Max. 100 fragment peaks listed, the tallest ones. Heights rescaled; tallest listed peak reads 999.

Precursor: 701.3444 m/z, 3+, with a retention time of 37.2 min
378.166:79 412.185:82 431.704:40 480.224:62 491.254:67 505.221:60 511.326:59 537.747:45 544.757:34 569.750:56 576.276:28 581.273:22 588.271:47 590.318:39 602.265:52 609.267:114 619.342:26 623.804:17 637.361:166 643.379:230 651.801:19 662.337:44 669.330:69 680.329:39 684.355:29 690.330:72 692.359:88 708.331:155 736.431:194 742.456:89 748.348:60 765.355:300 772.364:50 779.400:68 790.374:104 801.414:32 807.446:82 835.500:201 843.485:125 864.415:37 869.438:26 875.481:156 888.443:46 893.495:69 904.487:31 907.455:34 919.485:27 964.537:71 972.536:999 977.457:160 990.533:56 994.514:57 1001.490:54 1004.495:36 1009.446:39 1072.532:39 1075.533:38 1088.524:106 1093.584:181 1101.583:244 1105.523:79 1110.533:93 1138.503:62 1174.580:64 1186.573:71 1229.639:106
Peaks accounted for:
637.361	y5+
736.431	y6+ +V
835.500	y7+ +V
964.537	y8+ +E
1093.584	y9+ +E
669.330	y11++ +PM[+15.9949]
480.224	b4+
609.267	b5+ +E
708.331	b6+ +V
765.355	b7+ +G
431.704	b8++ +P
1009.446	b9+ +M[+15.9949]
505.221	b9++
1138.503	b10+ +E
569.750	b10++
619.342	y5-H2O+
690.330	b6-H2O+
581.273	a5+
378.166	int VYD
491.254	int EVVY
Peptide call: NDIHEVGPM[+15.9949]EEVVYDLVK
Confidence: 99%
Modified residues: oxidation on M9
Monoisotopic mass: 2101.0038 Da
Error: +3.6 ppm
Backbone bonds with an ion: 10 of 17
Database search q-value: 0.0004
Observed mass: 2101.011 Da
Residues the ladder does not order: N1-H4, Y14-K18

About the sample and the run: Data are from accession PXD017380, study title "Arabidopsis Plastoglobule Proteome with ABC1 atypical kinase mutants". The sample comes from Arabidopsis thaliana. Sample conditions: strain: Col-0; time: 2.5 weeks growth; medium: soil, 16 hour photoperiod. Proteins were digested with trypsin. Acquisition instrument: Q Exactive.